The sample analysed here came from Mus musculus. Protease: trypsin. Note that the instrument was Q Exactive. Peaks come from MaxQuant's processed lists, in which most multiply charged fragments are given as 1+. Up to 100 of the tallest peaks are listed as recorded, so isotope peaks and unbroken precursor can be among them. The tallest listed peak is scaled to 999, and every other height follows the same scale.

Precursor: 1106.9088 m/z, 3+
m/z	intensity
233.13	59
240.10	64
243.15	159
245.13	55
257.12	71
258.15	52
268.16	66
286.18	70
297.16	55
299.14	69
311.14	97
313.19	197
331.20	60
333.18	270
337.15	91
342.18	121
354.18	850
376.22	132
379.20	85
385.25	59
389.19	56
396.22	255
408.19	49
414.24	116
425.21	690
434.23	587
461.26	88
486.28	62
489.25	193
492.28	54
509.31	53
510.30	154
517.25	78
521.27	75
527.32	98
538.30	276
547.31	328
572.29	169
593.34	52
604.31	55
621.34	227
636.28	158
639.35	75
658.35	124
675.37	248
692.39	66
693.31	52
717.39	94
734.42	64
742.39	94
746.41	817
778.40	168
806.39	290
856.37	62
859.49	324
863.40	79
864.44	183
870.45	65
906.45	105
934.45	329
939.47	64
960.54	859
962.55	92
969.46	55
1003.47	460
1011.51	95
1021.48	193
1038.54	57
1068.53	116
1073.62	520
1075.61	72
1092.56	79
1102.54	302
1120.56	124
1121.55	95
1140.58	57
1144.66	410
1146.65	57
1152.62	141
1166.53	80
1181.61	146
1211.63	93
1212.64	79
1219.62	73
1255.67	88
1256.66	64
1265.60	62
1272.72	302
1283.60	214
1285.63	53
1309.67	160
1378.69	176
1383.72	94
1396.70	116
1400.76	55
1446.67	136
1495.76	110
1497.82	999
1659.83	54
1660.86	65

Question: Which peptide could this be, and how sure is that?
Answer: LVYPPFFM[Oxidation]GLGASVYYPQQAITIAQITGEK
Conf.: very high

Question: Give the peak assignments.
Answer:
m/z 245.13: int. PF
m/z 257.12: int. QQ
m/z 258.15: y2-H2O
m/z 268.16: int. AIT-H2O
m/z 286.18: int. AIT
m/z 313.19: int. QAI
m/z 333.18: y3
m/z 342.18: int. PPF
m/z 354.18: int. PQQ
m/z 376.22: b3
m/z 389.19: int. YPQ
m/z 414.24: int. QAIT
m/z 425.21: int. PQQA
m/z 434.23: y4
m/z 489.25: int. PPFF
m/z 538.30: int. PQQAI
m/z 547.31: y5
m/z 636.28: int. PPFFM[Oxidation]
m/z 639.35: int. PQQAIT
m/z 658.35: y6-NH3
m/z 675.37: y6
m/z 692.39: y13-NH3^2
m/z 693.31: int. PPFFM[Oxidation]G
m/z 717.39: b6
m/z 746.41: y7
m/z 859.49: y8
m/z 960.54: y9
m/z 1011.51: b8
m/z 1068.53: b9
m/z 1073.62: y10
m/z 1144.66: y11
m/z 1181.61: b10
m/z 1219.62: y23-NH3^2
m/z 1255.67: y12-NH3
m/z 1272.72: y12
m/z 1309.67: b12
m/z 1378.69: b13-H2O
m/z 1396.70: b13
m/z 1400.76: y13
m/z 1495.76: b14
m/z 1497.82: y14

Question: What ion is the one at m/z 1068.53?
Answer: At m/z 1068.53 the ion is b9, which denotes the first 9 residues (LVYPPFFMG), charge 1+.

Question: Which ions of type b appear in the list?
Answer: b3, b6, b8, b9, b10, b12, b13 and b14.

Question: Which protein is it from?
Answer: MICOS complex subunit Mic26 (Apoo, Q9DCZ4), residues 136 to 165.